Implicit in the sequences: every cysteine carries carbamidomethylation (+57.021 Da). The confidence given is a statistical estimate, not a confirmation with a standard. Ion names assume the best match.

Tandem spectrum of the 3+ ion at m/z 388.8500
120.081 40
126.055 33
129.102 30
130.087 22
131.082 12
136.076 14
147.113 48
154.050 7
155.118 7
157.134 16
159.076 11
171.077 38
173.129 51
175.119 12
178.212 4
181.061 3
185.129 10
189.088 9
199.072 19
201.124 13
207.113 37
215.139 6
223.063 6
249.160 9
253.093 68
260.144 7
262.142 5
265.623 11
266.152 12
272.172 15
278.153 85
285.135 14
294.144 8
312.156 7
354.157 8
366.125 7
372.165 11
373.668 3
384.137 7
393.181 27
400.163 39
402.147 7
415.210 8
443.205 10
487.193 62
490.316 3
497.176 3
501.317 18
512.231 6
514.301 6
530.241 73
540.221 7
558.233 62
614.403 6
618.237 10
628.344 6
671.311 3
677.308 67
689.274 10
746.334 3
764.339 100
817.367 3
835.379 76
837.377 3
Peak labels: y1 (147.113), y2 (278.153), y3 (393.181), y4 (530.241), y4^2 (265.623), y5 (677.308), y6 (764.339), y7 (835.379), y1-H2O (129.102), y1-NH3 (130.087), y2-H2O (260.144), y4-H2O (512.231), y6-H2O (746.334), y6-H2O^2 (373.668), y7-H2O (817.367), b2-H2O (199.072), b3-H2O (312.156), a2 (189.088), int AS-CO (131.082), int LA-CO (157.134), int AS (159.076), int SL-CO (173.129), int LA (185.129), int SL (201.124), int HD (253.093), int FH (285.135), int SFH-H2O (354.157), int SFH (372.165), int HDM (384.137), int FHD (400.163), int ASFH (443.205), int SFHD (487.193), immonium F (120.081)
Candidates, best first: {"ESLASFHDMK": "near certain"}
Mods: none | Calculated monoisotopic mass: 1163.5281 Da | Mass error: +0.1 ppm

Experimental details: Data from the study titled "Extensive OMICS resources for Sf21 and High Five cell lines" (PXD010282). The study covers Spodoptera frugiperda and Trichoplusia ni. Proteins were cut into peptides with trypsin. Peaks come from MaxQuant's processed lists, in which most multiply charged fragments are given as 1+.